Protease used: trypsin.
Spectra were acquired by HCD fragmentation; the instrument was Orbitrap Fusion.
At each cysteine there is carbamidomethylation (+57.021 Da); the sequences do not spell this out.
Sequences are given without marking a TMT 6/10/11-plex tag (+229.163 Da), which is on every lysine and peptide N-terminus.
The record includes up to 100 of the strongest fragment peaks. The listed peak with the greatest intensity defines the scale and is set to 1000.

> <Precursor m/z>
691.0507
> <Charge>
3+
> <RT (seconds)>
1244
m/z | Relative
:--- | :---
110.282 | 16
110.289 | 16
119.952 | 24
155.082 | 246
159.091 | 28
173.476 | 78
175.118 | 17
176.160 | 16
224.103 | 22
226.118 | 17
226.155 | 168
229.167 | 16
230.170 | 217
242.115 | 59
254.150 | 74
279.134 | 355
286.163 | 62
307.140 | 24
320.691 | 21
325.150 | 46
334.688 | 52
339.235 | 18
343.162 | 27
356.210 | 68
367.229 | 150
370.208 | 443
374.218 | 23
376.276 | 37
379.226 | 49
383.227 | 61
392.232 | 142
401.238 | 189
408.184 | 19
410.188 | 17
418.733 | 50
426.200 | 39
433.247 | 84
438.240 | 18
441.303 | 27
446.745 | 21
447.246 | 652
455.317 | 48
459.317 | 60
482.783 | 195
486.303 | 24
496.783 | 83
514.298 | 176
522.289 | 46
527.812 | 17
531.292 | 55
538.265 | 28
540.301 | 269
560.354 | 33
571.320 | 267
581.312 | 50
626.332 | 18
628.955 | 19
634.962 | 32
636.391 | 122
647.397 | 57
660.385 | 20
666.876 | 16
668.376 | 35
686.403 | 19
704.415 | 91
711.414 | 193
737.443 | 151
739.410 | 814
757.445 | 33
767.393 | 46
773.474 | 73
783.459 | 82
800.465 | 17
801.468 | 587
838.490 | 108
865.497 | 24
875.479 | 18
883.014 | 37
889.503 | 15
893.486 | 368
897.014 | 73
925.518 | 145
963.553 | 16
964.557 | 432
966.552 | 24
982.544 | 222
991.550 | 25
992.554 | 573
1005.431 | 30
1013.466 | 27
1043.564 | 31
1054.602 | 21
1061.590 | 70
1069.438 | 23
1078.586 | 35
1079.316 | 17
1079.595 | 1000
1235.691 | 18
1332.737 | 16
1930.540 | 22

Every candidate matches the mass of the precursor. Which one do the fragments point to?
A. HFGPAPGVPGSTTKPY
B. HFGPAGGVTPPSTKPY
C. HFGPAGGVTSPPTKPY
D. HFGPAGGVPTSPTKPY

A, namely HFGPAPGVPGSTTKPY.

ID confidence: very strong, 99%
Assigned peaks: 155.082: internal-GP, 224.103: internal-PGS-H2O, 226.118: internal-GPA, 230.170: whole tag, 242.115: internal-PGS, 254.150: internal-PGV, 279.134: y2, 286.163: b3++, 334.688: b4++, 339.235: a1, 343.162: internal-PGST, 367.229: b1, 370.208: b5++, 418.733: b6++, 438.240: b7-H2O++, 441.303: internal-TK-H2O, 447.246: b7++, 455.317: internal-KP, 459.317: internal-TK, 486.303: a2, 496.783: b8++, 514.298: b2, 531.292: y8-H2O++, 540.301: y8++, 571.320: b3, 636.391: y3, 647.397: internal-STTK, 666.876: y11++, 668.376: b4, 711.414: a5, 737.443: y4, 739.410: b5, 801.468: internal-PGSTTK, 838.490: y5, 875.479: b7-H2O, 893.486: b7, 897.014: b14++, 925.518: y6, 964.557: a8, 982.544: y7, 992.554: b8, 1061.590: y8-H2O, 1079.595: y8, 1235.691: y10, 1332.737: y11